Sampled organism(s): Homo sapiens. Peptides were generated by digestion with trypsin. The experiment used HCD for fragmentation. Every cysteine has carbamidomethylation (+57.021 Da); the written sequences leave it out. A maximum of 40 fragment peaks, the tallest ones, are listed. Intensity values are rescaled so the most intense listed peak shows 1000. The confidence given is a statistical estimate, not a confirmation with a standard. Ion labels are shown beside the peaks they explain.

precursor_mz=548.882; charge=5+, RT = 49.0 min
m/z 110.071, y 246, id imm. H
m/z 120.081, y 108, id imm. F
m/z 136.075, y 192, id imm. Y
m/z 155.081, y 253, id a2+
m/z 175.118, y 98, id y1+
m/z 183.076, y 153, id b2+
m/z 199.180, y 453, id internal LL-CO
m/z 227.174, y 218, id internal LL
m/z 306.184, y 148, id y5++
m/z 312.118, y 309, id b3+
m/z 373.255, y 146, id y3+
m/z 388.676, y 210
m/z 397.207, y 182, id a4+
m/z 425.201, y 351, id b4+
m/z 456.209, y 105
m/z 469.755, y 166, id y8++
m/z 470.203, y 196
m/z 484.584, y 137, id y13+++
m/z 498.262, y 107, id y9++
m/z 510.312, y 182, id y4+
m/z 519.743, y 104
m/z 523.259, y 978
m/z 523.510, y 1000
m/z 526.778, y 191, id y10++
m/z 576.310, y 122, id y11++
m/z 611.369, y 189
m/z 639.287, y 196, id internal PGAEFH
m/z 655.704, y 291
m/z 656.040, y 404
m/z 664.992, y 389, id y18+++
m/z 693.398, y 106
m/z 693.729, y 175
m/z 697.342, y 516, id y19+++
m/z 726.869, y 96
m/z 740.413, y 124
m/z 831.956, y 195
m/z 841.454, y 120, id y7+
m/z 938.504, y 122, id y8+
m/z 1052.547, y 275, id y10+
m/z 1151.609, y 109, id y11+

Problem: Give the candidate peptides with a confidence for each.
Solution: {"[Gln->pyro-Glu]-QAELLLPGAEFHHYVGGPTETHVVR": 0.99}

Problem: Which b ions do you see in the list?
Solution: b2, b3 and b4.